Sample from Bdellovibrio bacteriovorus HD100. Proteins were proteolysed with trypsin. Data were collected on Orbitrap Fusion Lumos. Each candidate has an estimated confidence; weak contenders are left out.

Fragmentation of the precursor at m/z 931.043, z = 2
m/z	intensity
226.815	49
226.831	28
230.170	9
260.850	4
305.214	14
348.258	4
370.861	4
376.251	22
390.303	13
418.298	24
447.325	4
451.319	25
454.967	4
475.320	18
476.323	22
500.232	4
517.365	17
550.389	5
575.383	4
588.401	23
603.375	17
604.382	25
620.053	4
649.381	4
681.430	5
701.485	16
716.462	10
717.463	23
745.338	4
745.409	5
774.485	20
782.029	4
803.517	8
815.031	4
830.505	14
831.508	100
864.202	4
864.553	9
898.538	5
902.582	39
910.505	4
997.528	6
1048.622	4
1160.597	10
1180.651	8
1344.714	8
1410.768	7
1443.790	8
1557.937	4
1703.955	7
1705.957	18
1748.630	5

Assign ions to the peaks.
451.319: y1 +K[+304.2071], 550.389: y2 +V, 681.430: y3 +M, 910.505: y5 +ND, 997.528: y6 +S, 1160.597: y7 +Y, 1344.714: y9 +AI, 1443.790: y10 +V, 418.298: b1 +[+304.2071]-I, 517.365: b2 +V, 588.401: b3 +A, 701.485: b4 +I, 864.553: b5 +Y, 1180.651: b8 +SND, 1410.768: b10 +MV, 390.303: a1, 305.214: intact tag

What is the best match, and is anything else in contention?
[+304.2071]-IVAIYSNDMVK[+304.2071], near certain

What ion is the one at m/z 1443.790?
The ion observed at m/z 1443.790 is y10. It represents the last 10 residues (VAIYSNDMVK), charge 1+.

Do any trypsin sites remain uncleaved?
None.

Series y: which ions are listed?
y1, y2, y3, y5, y6, y7, y9 and y10.